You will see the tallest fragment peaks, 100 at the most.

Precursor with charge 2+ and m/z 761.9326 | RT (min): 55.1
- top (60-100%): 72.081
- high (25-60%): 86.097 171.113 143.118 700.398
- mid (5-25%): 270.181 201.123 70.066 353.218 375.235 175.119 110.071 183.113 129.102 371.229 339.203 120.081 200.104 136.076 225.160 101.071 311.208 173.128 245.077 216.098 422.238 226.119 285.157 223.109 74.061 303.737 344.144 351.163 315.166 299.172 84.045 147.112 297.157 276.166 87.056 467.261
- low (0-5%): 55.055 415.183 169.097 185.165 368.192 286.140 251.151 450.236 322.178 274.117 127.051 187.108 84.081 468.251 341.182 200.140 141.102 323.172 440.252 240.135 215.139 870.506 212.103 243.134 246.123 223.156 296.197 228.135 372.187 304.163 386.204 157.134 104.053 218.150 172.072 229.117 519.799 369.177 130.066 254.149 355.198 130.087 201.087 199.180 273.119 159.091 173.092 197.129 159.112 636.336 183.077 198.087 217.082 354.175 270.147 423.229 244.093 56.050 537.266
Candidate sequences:
1. GIVTNPAGLPLDVTR: secure, 99%
Modifications: none | Formula: C67H115N19O21 | Matched intensity: 61% | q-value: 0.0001 | Observed mass: 1521.851 Da | Stretches of unproven order: G1-I2, P6-A7, G8-L9, P10-D12
Labelled peaks:
  72.081 V immonium
  86.097 L/I immonium
  171.113 b2
  143.118 a2
  700.398 y6
  270.181 b3
  201.123 int(VT)
  70.066 P immonium
  353.218 b4-H2O
  375.235 y3
  175.119 y1
  183.113 int(VT-H2O)
  371.229 b4
  339.203 int(PAGL)
  173.128 int(VT-CO)
  216.098 int(TN)
  226.119 int(PAG)
  74.061 T immonium
  315.166 int(VTN)
  297.157 int(VTN-H2O)
  276.166 y2
  87.056 N immonium
  467.261 b5-H2O
  169.097 int(PA)
  141.102 int(PA-CO)
  870.506 y8
  212.103 int(NP)
  229.117 int(LD)
  519.799 y10²⁺
  636.336 b7-NH3
  198.087 int(TN-H2O)

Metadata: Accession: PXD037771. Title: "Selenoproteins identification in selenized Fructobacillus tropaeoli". The sample was prepared from Fructobacillus tropaeoli. Cell-free extract separated by SEC (Superdex 200) with ICP-MS detection of Se; main peak collected, reduced (DTT), alkylated (iodoacetamide), trypsin digested on filter; nanoLC C18 90 min gradient, Q Exactive HF MS/MS. The sample: strain: CRL 2034; material: cell-free extract; medium: MRSf; time: 24 h growth; extract: size-exclusion chromatography selenium peak fraction, trypsin digest. The protease here was trypsin. For these measurements the instrument was Q Exactive HF and fragmentation was done by HCD.